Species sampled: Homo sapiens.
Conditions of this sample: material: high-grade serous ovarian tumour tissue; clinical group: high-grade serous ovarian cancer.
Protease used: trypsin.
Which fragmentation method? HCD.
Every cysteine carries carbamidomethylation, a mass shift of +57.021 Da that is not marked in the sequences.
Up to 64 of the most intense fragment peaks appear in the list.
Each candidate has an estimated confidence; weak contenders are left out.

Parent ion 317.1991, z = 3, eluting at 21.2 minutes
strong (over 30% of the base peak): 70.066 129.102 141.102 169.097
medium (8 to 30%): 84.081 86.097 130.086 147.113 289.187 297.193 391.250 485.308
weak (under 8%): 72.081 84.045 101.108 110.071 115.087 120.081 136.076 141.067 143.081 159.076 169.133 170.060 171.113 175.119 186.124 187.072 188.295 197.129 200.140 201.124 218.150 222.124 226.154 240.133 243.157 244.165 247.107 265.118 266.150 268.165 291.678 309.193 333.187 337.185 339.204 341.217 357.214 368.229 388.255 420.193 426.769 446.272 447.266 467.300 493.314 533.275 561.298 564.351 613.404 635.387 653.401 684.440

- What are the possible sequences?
  PAPAKPVAAK [0.99]

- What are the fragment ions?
  147.113 [y1], 218.150 [y2], 289.187 [y3], 388.255 [y4], 485.308 [y5], 243.157 [y5 2+], 613.404 [y6], 684.440 [y7], 391.250 [y8 2+], 426.769 [y9 2+], 169.097 [b2], 266.150 [b3], 337.185 [b4], 129.102 [y1-H2O], 130.086 [y1-NH3], 200.140 [y2-H2O], 201.124 [y2-NH3], 141.102 [a2], 309.193 [a4], 115.087 [internal AA-CO], 143.081 [internal AA], 169.133 [internal PV-CO], 171.113 [internal VA], 197.129 [internal PV], 226.154 [internal KP], 240.133 [internal APA], 268.165 [internal PVA], 297.193 [internal PAK], 339.204 [internal PVAA], 368.229 [internal APAK], 493.314 [internal PAKPV], 564.351 [internal PAKPVA], 70.066 [immonium P], 72.081 [immonium V], 84.081 [immonium K-NH3], 101.108 [immonium K]

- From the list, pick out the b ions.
  b2, b3 and b4.